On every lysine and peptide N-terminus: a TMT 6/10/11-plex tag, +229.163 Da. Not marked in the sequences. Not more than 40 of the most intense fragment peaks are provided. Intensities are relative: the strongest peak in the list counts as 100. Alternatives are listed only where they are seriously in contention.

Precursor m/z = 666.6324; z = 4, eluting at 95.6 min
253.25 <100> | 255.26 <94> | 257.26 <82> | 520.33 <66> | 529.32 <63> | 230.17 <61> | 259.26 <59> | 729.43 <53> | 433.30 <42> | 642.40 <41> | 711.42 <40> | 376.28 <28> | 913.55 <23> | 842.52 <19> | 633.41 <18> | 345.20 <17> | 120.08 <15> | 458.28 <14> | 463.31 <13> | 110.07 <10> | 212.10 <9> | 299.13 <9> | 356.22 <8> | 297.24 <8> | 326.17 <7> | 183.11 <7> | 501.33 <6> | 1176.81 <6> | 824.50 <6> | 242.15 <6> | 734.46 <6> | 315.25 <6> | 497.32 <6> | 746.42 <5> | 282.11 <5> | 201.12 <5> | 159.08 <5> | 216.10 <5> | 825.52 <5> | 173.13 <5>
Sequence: DLALSLASQTVLGAASMATLSGK
Match confidence: 99%
Modified residues: only the fixed ones | Calculated monoisotopic mass: 2662.4981 Da | Precursor error: +0.9 ppm | Matched intensity: 54% | Taxon: Pisum sativum
Marked peaks:
m/z 376.28: y1+
m/z 433.30: y2+
m/z 520.33: y3+
m/z 633.41: y4+
m/z 734.46: y5+
m/z 345.20: b1+
m/z 458.28: b2+
m/z 529.32: b3+
m/z 642.40: b4+
m/z 729.43: b5+
m/z 842.52: b6+
m/z 913.55: b7+
m/z 711.42: b5-H2O+
m/z 824.50: b6-H2O+
m/z 501.33: a3+
m/z 159.08: internal AS
m/z 173.13: internal LS-CO
m/z 183.11: internal LS-H2O
m/z 201.12: internal LS
m/z 216.10: internal SQ
m/z 242.15: internal LGA
m/z 230.17: cleaved tag

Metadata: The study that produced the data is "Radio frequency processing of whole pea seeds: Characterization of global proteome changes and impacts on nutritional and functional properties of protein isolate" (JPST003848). organism=Lathyrus oleraceus subsp. oleraceus. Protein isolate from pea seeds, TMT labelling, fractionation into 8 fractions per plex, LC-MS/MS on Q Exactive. Protease used: trypsin. Tandem mass spectra were obtained on Q Exactive.